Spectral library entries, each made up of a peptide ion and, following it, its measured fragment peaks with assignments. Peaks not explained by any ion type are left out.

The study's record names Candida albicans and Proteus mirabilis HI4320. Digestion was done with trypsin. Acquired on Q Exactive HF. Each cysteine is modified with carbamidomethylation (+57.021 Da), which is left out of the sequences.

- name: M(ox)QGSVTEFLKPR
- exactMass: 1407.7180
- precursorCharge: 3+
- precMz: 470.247
Mass & Relative & label \\
120.0811 & 100.0 & immonium F \\
158.0919 & 12.6 & y(1)-NH3 \\
173.1280 & 11.6 & int VT-CO \\
175.1188 & 36.8 & y(1) \\
183.1127 & 8.9 & int VT-H2O \\
201.1239 & 10.2 & int VT \\
203.1030 & 18.8 & int TE-CO \\
231.0959 & 13.7 & int TE \\
255.1452 & 16.1 & y(2)-NH3 \\
259.0732 & 8.2 & b(2)-NH3 \\
269.1229 & 13.5 & b(3)-CH4SO \\
272.1721 & 61.3 & y(2) \\
383.2398 & 8.3 & y(3)-NH3 \\
400.2664 & 58.9 & y(3) \\
513.3522 & 58.2 & y(4) \\
660.4163 & 46.6 & y(5) \\
789.4631 & 21.8 & y(6) \\
890.5084 & 34.2 & y(7) \\
How sure: 0.99

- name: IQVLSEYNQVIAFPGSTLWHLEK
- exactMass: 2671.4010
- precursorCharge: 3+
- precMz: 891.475
Mass & Relative & label \\
120.0809 & 31.5 & immonium F \\
129.1027 & 6.0 & y(1)-H2O \\
130.0863 & 7.0 & y(1)-NH3 \\
136.0758 & 19.7 & immonium Y \\
147.1125 & 8.1 & y(1) \\
157.1336 & 6.6 & int IA-CO \\
185.1285 & 5.9 & int IA \\
185.1652 & 7.7 & int VL-CO \\
200.1391 & 5.8 & int QV-CO \\
213.1596 & 8.4 & int VL \\
225.1224 & 19.8 & b(2)-NH3 \\
228.1339 & 8.1 & int QV \\
242.1498 & 100.0 & b(2) \\
243.1099 & 19.5 & int NQ \\
251.1497 & 12.9 & int HL \\
258.1441 & 8.2 & y(2)-H2O \\
276.1557 & 5.9 & y(2) \\
278.1131 & 11.4 & int YN \\
324.1454 & 6.6 & int WH \\
324.1901 & 5.9 & b(3)-NH3 \\
341.2184 & 40.2 & b(3) \\
342.1760 & 5.9 & int NQV \\
389.2377 & 6.5 & y(3) \\
406.1710 & 9.9 & int YNQ \\
437.2271 & 7.6 & int LWH \\
454.2993 & 9.2 & b(4) \\
494.1910 & 6.2 & int SEYN \\
508.2849 & 7.4 & y(4)-H2O \\
526.2987 & 37.9 & y(4) \\
642.3259 & 5.2 & int PGSTLW \\
652.3585 & 5.0 & b(6)-H2O \\
670.3815 & 7.5 & b(6) \\
712.3810 & 18.5 & y(5) \\
1070.5734 & 9.1 & y(9) \\
1075.5305 & 6.4 & b(9) \\
1167.6157 & 43.2 & y(10) \\
1314.6715 & 5.7 & y(11) \\
1385.7244 & 8.6 & y(12) \\
1386.7181 & 10.9 & y(12) iso1 \\
1498.7808 & 10.4 & y(13) \\
How sure: 0.99

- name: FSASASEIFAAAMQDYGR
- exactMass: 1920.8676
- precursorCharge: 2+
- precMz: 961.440
Mass & Relative & label \\
120.0812 & 99.8 & immonium F \\
131.0820 & 17.2 & int SA-CO \\
136.0755 & 10.9 & immonium Y \\
158.0926 & 13.2 & y(1)-NH3 \\
159.0774 & 14.1 & int SA \\
175.1191 & 34.9 & y(1) \\
207.1128 & 14.9 & a(2) \\
217.0978 & 36.1 & b(2)-H2O \\
232.1405 & 18.2 & y(2) \\
235.1078 & 26.1 & b(2) \\
288.1325 & 26.9 & b(3)-H2O \\
330.1682 & 9.6 & int SEI \\
375.1648 & 13.4 & b(4)-H2O \\
395.2037 & 100.0 & y(3) \\
510.2326 & 15.6 & y(4) \\
538.1965 & 9.3 & int MQDY \\
662.2825 & 9.1 & b(7)-H2O \\
769.3392 & 20.0 & y(6) \\
840.3652 & 30.6 & y(7) \\
894.3696 & 11.1 & y(8)-NH3 \\
911.4008 & 37.0 & y(8) \\
982.4330 & 41.2 & y(9) \\
1129.5062 & 84.0 & y(10) \\
1242.5944 & 34.1 & y(11) \\
1371.6328 & 10.3 & y(12) \\
1458.6796 & 16.1 & y(13) \\
1529.7136 & 14.3 & y(14) \\
How sure: 0.99

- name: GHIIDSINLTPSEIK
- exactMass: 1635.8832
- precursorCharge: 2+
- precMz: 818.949
Mass & Relative & label \\
129.1023 & 5.9 & y(1)-H2O \\
130.0860 & 3.7 & y(1)-NH3 \\
147.1127 & 6.9 & y(1) \\
167.0930 & 18.9 & a(2) \\
185.0922 & 2.2 & int PS \\
195.0875 & 100.0 & b(2) \\
228.1343 & 3.3 & int IN \\
260.1967 & 6.5 & y(2) \\
280.1756 & 3.0 & a(3) \\
290.1620 & 4.6 & b(3)-H2O \\
296.1241 & 7.6 & int PSE-H2O \\
308.1713 & 45.5 & b(3) \\
314.1344 & 12.0 & int PSE \\
329.1820 & 2.1 & int NLT \\
371.2288 & 2.3 & y(3)-H2O \\
399.2236 & 4.4 & int LTPS \\
415.1814 & 2.4 & int TPSE \\
421.2575 & 3.4 & b(4) \\
427.2183 & 7.0 & int PSEI \\
476.2700 & 2.3 & y(4) \\
536.2852 & 3.6 & b(5) \\
555.3124 & 2.8 & y(5)-H2O \\
573.3238 & 35.4 & y(5) \\
605.3049 & 1.9 & b(6)-H2O \\
656.3646 & 2.9 & y(6)-H2O \\
674.3718 & 8.4 & y(6) \\
718.3864 & 2.2 & b(7)-H2O \\
787.4549 & 2.1 & y(7) \\
850.4417 & 3.0 & b(8) \\
901.5035 & 4.9 & y(8) \\
1101.6128 & 3.5 & y(10) \\
1216.6385 & 3.9 & y(11) \\
1329.7260 & 4.6 & y(12) \\
1442.8074 & 2.2 & y(13) \\
How sure: 0.99